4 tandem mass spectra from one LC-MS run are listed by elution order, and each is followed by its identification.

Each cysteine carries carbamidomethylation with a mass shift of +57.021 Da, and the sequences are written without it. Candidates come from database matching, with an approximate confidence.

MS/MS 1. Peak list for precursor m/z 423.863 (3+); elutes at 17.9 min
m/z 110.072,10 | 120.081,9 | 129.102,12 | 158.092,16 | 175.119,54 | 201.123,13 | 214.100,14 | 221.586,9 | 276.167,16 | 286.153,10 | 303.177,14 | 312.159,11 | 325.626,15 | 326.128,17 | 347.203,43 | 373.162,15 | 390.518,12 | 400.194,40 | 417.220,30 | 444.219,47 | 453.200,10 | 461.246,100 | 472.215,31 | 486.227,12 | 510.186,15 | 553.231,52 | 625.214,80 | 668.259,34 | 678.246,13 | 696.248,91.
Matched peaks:
ion	m/z
y1 +R	175.119
y2 +T	276.167
y3 +A	347.203
y4 +N	461.246
b4	510.186
b5 +D	625.214
b6 +A	696.248
y1-NH3	158.092
y4-NH3	444.219
b6-H2O	678.246
a6	668.259
internal RVDD	486.227
Rank 1: DRVDDALNATR with an aluminium ion in place of three protons (+23.958 Da); the site is not settled
Conf.: 90%
Species: Caulobacter vibrioides

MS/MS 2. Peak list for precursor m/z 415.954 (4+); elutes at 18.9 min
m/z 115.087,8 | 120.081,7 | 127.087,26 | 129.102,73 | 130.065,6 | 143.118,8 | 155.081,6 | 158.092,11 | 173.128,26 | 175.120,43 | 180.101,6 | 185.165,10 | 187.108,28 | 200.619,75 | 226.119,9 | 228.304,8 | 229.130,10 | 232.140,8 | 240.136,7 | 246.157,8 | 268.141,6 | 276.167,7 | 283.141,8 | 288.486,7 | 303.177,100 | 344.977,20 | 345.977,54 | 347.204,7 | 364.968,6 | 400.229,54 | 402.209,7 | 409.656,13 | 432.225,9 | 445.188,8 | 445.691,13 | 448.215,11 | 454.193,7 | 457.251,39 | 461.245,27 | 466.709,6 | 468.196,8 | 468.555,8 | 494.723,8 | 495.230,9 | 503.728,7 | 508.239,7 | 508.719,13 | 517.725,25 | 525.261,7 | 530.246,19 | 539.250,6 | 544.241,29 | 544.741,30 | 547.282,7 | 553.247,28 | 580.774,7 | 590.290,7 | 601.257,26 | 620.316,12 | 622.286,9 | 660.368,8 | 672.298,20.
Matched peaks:
ion	m/z
y1 +R	175.120
y2 +A	246.157
y3 +G	303.177
y4 +P	400.229
y4^2	200.619
y5 +G	457.251
y5^2	229.130
y11^2	525.261
b8^2	468.196
b9^2 +V	517.725
b10^2 +A	553.247
y1-NH3	158.092
y12-H2O^2	580.774
b2-H2O	240.136
b7-H2O^2	409.656
b9-H2O^2	508.719
b10-H2O^2	544.241
b10-NH3^2	544.741
b12-H2O^2	622.286
internal GP-CO	127.087
internal GP	155.081
internal PQ	226.119
internal GPGA	283.141
Rank 1: EKPQEGEVVAVGPGAR with a calcium ion in place of two protons (+37.947 Da); the site is not settled
Conf.: 90%
Species: Caulobacter vibrioides

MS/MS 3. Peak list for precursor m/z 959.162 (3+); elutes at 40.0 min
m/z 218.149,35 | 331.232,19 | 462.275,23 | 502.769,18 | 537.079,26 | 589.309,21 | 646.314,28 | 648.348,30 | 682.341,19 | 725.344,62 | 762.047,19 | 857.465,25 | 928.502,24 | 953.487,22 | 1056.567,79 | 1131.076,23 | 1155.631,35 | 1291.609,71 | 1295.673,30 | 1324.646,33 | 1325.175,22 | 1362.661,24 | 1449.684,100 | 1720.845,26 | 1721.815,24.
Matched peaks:
ion	m/z
y2 +AK	218.149
y3 +I	331.232
y4 +M	462.275
y6 +GE	648.348
y9^2 +KEV	502.769
y12 +N(deam)GD	1291.609
y12^2	646.314
y13 +A	1362.661
y14 +S	1449.684
y14^2	725.344
y17 +GTI	1720.845
y22^2	1131.076
y26^2	1324.646
b8	857.465
b9 +A	928.502
b10 +Q	1056.567
b11 +V	1155.631
b13-H2O	1295.673
parent-NH3^3	953.487
Rank 1: KVTTNAEIAQVGTISAN(deam)GDKEVGEMIAK
Conf.: 85%
Calculated mass: 2874.4645 Da
Species: Caulobacter vibrioides

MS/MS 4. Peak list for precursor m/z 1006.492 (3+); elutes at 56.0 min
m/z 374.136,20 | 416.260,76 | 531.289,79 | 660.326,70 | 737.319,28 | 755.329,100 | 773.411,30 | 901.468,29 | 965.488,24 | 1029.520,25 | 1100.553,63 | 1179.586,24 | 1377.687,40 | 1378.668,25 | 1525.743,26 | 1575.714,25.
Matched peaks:
ion	m/z
y4	416.260
y5 +N(deam)	531.289
y6 +E	660.326
y7 +I	773.411
y8 +Q	901.468
y9 +Q	1029.520
y10 +A	1100.553
y13 +GGY	1377.687
b7	755.329
b11	1179.586
b7-H2O	737.319
Rank 1: THTQDATPLTLGQEFGGYAQQIEN(deam)GIAR
Conf.: 90%
Calculated mass: 3016.4526 Da
Species: Caulobacter vibrioides

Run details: The sample under study is from Caulobacter vibrioides. Sample conditions: strain: NA1000 derivative; material: cells; extract: anti-FLAG co-immunoprecipitation after formaldehyde crosslinking. Cleaved with trypsin. Acquired on Q Exactive Plus with HCD.